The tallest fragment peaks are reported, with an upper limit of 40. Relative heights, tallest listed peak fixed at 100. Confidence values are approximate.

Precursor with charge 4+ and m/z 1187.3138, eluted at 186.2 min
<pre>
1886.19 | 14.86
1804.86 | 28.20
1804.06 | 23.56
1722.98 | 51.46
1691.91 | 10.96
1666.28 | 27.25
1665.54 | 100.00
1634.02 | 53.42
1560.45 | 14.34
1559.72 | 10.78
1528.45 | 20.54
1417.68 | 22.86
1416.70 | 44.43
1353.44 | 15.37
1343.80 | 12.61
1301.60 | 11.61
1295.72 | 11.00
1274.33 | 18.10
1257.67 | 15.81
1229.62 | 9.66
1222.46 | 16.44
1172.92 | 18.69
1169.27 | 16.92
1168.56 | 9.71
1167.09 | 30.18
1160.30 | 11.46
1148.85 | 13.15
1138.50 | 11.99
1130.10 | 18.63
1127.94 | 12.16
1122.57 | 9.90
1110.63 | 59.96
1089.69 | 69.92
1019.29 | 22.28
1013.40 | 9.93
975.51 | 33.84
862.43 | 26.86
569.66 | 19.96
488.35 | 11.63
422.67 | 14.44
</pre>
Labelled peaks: y(10) (1274.33) | y(22)^2 (1353.44) | y(26)^2 (1560.45) | y(28)^2 (1665.54) | y(29)^2 (1722.98) | y(31)^2 (1886.19) | b(6) (862.43) | b(7) (975.51) | b(8) (1138.50) | b(9) (1301.60) | b(10) (1416.70) | a(8) (1110.63) | b(10) iso1 (1417.68)
Proposed sequence: [+304.2071]-VTANTAIYYDPNPQSTVVAEDQEWVNVYYEM[+31.9898]PDFDVAR
Confidence in the match: doubtful, 30%
Alternatives: none
Neutral mass: 4745.226 Da

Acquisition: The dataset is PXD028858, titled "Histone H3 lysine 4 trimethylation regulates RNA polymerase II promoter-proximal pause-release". The sample was taken from Mus musculus. Conditions of this sample: strain: E14 embryonic stem cells, DPY30-mAID; material: cells; extract: immunoprecipitate; mixed conditions: vehicle (DMSO) 0 h and auxin 8 h; anti-RNA polymerase II and IgG control pull-downs. Enzymatic digestion was performed using trypsin. Tandem mass spectra were obtained on Orbitrap Fusion Lumos by means of CID fragmentation. Fragment m/z values are accurate only to about 0.5.